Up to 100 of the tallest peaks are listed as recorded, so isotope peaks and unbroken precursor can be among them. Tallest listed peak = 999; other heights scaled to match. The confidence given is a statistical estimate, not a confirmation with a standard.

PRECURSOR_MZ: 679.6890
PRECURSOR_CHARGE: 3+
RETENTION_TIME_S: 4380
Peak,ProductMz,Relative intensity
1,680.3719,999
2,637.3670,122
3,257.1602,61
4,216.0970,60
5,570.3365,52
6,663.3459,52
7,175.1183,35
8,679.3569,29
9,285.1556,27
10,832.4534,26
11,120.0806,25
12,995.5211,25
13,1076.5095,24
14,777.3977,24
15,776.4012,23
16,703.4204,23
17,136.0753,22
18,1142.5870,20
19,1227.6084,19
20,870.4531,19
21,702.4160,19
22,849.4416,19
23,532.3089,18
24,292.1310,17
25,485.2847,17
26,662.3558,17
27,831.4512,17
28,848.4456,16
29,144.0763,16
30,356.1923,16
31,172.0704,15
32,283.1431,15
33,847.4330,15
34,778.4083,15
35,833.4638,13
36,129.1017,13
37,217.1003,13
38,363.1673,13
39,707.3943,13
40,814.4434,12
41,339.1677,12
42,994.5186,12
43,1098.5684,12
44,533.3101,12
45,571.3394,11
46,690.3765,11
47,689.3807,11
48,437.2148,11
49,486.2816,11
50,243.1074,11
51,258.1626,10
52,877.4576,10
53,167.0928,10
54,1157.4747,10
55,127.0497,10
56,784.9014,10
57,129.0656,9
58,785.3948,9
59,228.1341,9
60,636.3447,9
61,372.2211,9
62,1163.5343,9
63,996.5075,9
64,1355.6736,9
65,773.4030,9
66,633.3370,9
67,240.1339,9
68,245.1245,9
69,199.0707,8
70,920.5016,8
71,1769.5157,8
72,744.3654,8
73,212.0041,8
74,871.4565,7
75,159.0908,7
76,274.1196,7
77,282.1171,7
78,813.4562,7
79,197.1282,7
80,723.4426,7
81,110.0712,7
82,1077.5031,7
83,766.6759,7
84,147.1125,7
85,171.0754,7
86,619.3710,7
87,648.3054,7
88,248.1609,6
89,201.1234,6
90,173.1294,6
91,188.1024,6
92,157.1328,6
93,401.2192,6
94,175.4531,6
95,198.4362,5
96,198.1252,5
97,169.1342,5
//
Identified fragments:
- y(1), 175.1183
- y(5), 570.3365
- y(6), 707.3943
- y(7), 870.4531
- y(9), 1098.5684
- y(10), 1227.6084
- y(11), 1355.6736
- y(14)++, 784.9014
- b(1), 172.0704
- b(2), 285.1556
- b(3), 356.1923
- y(6)-NH3, 690.3765
- b(3)-NH3, 339.1677
- a(1), 144.0763
- a(2), 257.1602
- int IGG, 228.1341
- H immonium, 110.0712
- Y immonium, 136.0753
- a(2) isotope, 258.1626
- y(5) isotope, 571.3394
- y(7) isotope, 871.4565
Peptide call: (+57.02)-NIAIGGVQEEVYHPNALR
Estimated probability: 90%
Alternative assignments: n/a
Modifications: carbamidomethylation on the N-terminus | Chemical formula: C89H141N27O28 | Theoretical neutral mass: 2036.0439 Da | Precursor error: +0.6 ppm | Cleavages seen: 11 of 17 | Taxon: Arabidopsis thaliana | Neutral mass: 2036.045 Da

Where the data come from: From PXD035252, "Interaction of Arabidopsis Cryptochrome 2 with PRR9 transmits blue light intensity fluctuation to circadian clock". Organism: Arabidopsis thaliana. Sample details: genotype: PRR9:PRR9-GFP transgenic; material: seedlings; treatment: blue light 40 µmol m-2 s-1; time: 5 h blue light from ZT0 (ZT5); medium: MS medium with 3% sucrose; extract: GFP-Trap immunoprecipitation of PRR9-GFP, on-bead trypsin digest. The peptides come from proteins digested with trypsin. Measured on Orbitrap Fusion Lumos (HCD).